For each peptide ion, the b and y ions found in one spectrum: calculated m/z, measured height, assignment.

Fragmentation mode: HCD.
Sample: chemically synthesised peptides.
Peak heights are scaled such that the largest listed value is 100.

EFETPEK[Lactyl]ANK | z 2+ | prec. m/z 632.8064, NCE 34
147.1128	14	y1
261.1557	9	y2
277.1183	16	b2
332.1928	12	y3
379.7058	23	y6^2+
406.1609	5	b3
430.2296	5	y7^2+
532.3090	19	y4
661.3515	10	y5
758.4043	100	y6
859.4520	28	y7
988.4946	18	y8

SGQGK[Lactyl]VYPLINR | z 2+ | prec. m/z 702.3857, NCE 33
145.0608	7	b2
175.1190	74	y1
273.1194	9	b3
289.1619	12	y2
315.1663	11	b6^2+
330.1408	11	b4
402.2459	13	y3
515.3300	87	y4
530.2569	8	b5
612.3828	75	y5
775.4461	100	y6
874.5145	89	y7
1074.6306	21	y8
1131.6521	45	y9

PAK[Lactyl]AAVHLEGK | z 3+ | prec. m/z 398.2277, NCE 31
147.1128	30	y1
169.0972	37	b2
204.1343	100	y2
220.6288	6	b4^2+
223.6341	1	y4^2+
256.1474	8	b5^2+
292.1635	61	y5^2+
305.6816	7	b6^2+
333.1768	56	y3
369.2133	42	b3
374.2110	80	b7^2+
377.2163	13	y7^2+
412.7349	24	y8^2+
430.7531	20	b8^2+
440.2504	33	b4
446.2609	77	y4
495.2744	29	b9^2+
511.2875	61	b5
512.7929	42	y9^2+
523.7851	13	b10^2+
548.3115	46	y10^2+
583.3198	53	y5
610.3559	50	b6
682.3882	25	y6
747.4148	14	b7
753.4254	31	y7
824.4625	65	y8
860.4988	1	b8
1024.5786	2	y9

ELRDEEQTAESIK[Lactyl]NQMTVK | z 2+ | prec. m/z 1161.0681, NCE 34
147.1128	56	y1
246.1812	34	y2
347.2289	60	y3
399.2350	16	b3
478.2694	56	y4
514.2620	23	b4
601.2702	16	b10^2+
606.3279	26	y5
643.3046	26	b5
720.3709	37	y6
772.3472	32	b6
900.4058	31	b7
920.4870	25	y7
922.4371	10	b15^2+
1001.4534	27	b8
1072.4906	43	b9
1096.5468	22	y18^2+
1120.6030	21	y9
1201.5331	97	b10
1288.5652	64	b11
1401.6492	100	b12
1601.7654	62	b13
1715.8082	36	b14
1843.8668	15	b15

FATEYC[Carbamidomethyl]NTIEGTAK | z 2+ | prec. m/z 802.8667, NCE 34
147.1128	20	y1
218.1499	22	y2
219.1128	85	b2
319.1976	9	y3
320.1605	24	b3
376.2191	52	y4
505.2617	57	y5
578.7688	5	y10^2+
618.3457	33	y6
719.3934	26	y7
833.4363	55	y8
993.4670	88	y9
1156.5303	100	y10
1285.5729	30	y11
1386.6206	25	y12
1457.6577	6	y13

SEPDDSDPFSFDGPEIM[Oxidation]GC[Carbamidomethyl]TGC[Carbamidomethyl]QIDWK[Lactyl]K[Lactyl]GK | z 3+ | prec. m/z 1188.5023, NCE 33
147.1128	15	y1
204.1343	63	y2
404.2504	100	y3
604.3665	62	y4
746.2475	19	b7
790.4457	57	y5
905.4727	53	y6
990.3687	22	b9
1018.5568	30	y7
1146.6154	26	y8